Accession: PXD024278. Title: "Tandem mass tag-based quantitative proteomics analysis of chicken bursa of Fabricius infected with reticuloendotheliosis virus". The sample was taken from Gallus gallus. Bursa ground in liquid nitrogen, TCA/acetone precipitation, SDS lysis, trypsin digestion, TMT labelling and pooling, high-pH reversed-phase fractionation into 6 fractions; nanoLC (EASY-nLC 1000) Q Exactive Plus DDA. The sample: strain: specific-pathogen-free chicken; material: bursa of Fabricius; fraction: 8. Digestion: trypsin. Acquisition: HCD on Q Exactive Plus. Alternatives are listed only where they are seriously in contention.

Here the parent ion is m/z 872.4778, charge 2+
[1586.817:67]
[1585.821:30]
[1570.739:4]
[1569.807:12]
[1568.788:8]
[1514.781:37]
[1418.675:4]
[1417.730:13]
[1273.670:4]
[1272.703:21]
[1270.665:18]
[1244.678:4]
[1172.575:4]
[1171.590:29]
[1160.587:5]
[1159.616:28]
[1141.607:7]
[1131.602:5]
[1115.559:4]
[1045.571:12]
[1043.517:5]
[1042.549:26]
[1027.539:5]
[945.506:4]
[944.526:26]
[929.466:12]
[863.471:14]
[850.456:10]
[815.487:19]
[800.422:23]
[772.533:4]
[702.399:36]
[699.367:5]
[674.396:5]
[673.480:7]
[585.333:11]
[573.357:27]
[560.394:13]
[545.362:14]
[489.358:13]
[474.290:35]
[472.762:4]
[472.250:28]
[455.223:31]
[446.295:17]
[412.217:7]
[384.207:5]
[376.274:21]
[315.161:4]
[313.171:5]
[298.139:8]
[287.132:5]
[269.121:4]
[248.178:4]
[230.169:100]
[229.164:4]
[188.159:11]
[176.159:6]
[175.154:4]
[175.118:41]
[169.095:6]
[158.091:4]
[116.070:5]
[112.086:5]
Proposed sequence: (+229.16)-PFVELETNLPAER
Estimated probability: 0.99
Chemical formula: C76[13C]4H127N18[15N]O24
Theoretical neutral mass: 1742.9406 Da
Precursor mass error: +0.3 ppm
Explained intensity: 64%
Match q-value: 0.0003
Observed mass: 1742.941 Da
Annotation:
[1586.817:67] ?
[1585.821:30] ?
[1570.739:4] ?
[1569.807:12] ?
[1568.788:8] ?
[1514.781:37] ?
[1418.675:4] ?
[1417.730:13] y12
[1273.670:4] ?
[1272.703:21] b9
[1270.665:18] y11
[1244.678:4] ?
[1172.575:4] ?
[1171.590:29] y10
[1160.587:5] ?
[1159.616:28] b8
[1141.607:7] b8-H2O
[1131.602:5] ?
[1115.559:4] ?
[1045.571:12] b7
[1043.517:5] ?
[1042.549:26] y9
[1027.539:5] ?
[945.506:4] ?
[944.526:26] b6
[929.466:12] y8
[863.471:14] prec-H2O++
[850.456:10] ?
[815.487:19] b5
[800.422:23] y7
[772.533:4] ?
[702.399:36] b4
[699.367:5] ?
[674.396:5] ?
[673.480:7] ?
[585.333:11] y5
[573.357:27] b3
[560.394:13] ?
[545.362:14] a3
[489.358:13] ?
[474.290:35] b2
[472.762:4] ?
[472.250:28] y4
[455.223:31] y4-NH3
[446.295:17] a2
[412.217:7] ?
[384.207:5] ?
[376.274:21] ?
[315.161:4] ?
[313.171:5] ?
[298.139:8] int. PAE
[287.132:5] y2-NH3
[269.121:4] ?
[248.178:4] ?
[230.169:100] intact tag
[229.164:4] ?
[188.159:11] ?
[176.159:6] ?
[175.154:4] ?
[175.118:41] y1
[169.095:6] int. PA
[158.091:4] y1-NH3
[116.070:5] ?
[112.086:5] imm R-NH3